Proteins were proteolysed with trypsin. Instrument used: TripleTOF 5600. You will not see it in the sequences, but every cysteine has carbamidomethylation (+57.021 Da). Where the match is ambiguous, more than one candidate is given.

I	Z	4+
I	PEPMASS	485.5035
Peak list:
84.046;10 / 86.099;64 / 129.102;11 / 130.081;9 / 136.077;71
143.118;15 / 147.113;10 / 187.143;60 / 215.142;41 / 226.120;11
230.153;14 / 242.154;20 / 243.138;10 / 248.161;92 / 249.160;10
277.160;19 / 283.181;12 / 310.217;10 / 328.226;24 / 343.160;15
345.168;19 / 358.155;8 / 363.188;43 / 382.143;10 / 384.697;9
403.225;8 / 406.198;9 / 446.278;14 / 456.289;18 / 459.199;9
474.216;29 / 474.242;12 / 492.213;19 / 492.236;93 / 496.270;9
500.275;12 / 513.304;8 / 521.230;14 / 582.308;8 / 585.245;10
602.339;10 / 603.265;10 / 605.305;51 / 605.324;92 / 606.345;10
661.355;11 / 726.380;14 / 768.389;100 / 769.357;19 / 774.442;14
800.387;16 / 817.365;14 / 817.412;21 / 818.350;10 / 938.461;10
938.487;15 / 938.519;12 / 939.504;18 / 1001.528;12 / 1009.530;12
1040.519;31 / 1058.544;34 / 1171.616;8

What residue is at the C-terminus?
K, lysine.

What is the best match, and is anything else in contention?
TLLQGSGCLAGIYLEDTK [0.99]

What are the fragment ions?
  84.05 imm E-H2O
  86.10 imm L/I
  129.10 y1-H2O
  136.08 imm Y
  147.11 y1
  187.14 a2
  215.14 b2
  230.15 y2-H2O
  242.15 internal LQ
  243.14 internal LE
  248.16 y2
  310.22 b3-H2O
  328.23 b3
  363.19 y3
  384.70 y6(2+)
  456.29 b4
  474.22 y4-H2O
  492.24 y4
  496.27 b5-NH3
  513.30 b5
  521.23 internal YLED
  605.31 y5
  768.39 y6
  938.49 y8
  1001.53 b10
  1009.53 y9
  1040.52 b11-H2O
  1058.54 b11
  1171.62 b12